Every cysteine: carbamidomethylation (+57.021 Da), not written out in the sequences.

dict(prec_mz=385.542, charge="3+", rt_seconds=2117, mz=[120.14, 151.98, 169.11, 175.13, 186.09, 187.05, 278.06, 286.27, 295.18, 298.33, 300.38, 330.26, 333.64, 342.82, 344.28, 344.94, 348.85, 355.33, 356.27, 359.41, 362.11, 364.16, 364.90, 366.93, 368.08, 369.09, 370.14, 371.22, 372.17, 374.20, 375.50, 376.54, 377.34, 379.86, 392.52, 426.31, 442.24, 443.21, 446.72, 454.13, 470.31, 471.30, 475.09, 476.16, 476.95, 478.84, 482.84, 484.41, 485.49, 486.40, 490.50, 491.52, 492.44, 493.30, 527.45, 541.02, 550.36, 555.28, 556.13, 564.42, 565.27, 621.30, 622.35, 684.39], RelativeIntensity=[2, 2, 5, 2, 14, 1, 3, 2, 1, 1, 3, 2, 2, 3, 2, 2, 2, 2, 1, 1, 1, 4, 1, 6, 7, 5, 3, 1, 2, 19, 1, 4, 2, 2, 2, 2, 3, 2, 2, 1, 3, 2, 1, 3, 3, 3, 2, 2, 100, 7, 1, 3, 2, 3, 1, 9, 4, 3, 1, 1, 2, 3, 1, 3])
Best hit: GQWVELTHGK, 0.99
Share of listed intensity explained: 41%; Measured neutral mass: 1153.604 Da
Peak annotations:
169.11  b2-NH3
342.82  y6^2+
442.24  y4
485.49  y8^2+
555.28  y5
556.13  y5 13C
684.39  y6

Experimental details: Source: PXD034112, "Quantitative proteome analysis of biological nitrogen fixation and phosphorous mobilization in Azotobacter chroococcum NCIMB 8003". Label-free quantitative proteomics of the free-living diazotroph Azotobacter chroococcum grown under nitrogen-fixing (diazotrophic) and/or phosphorus-mobilizing conditions. Cells were sampled at matched growth and consumption rates to compare proteome changes between conditions. The dataset was later reanalysed to test how statistical methods affect functional enrichment. Conditions of this sample: organism: Azotobacter chroococcum; strain: NCIMB 8003; material: cells. Proteolytic enzyme: trypsin. The measurements used Orbitrap Fusion as the mass spectrometer and CID for fragmentation. Fragment m/z values are accurate only to about 0.5.